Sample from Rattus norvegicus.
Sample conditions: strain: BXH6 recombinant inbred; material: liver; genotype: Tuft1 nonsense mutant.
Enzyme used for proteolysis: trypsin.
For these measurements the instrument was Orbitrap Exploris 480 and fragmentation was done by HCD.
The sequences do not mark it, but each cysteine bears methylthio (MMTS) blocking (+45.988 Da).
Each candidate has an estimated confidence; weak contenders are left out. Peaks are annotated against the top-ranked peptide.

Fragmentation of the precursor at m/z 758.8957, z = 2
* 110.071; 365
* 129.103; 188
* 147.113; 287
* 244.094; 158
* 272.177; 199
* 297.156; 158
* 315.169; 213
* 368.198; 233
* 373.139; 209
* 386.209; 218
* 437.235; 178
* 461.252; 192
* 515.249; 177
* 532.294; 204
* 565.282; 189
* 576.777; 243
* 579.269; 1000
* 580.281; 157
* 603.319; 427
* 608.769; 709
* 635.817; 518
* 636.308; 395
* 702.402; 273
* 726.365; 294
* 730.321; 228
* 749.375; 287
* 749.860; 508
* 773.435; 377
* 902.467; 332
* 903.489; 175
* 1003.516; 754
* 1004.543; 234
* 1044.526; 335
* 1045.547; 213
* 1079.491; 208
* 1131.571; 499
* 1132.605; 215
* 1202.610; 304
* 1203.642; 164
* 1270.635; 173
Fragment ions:
| m/z | ion |
|---|---|
| 297.156 | b(4)-H2O |
| 315.169 | b(4) |
| 368.198 | b(5)-H2O |
| 386.209 | b(5) |
| 461.252 | y(5) |
| 515.249 | y(6)-NH3 |
| 532.294 | y(6) |
| 603.319 | y(7) |
| 702.402 | y(8) |
| 773.435 | y(9) |
| 902.467 | y(10) |
| 1003.516 | y(11) |
| 1131.571 | y(12) |
| 1202.610 | y(13) |
Peptide matches: {"AAATAQTEAVAAGGTAR": "99%"}
Modifications: none
Formula: C61H105N21O24
Mass error: +8.4 ppm
Cleavages seen: 9 of 16
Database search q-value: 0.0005
Observed mass: 1515.777 Da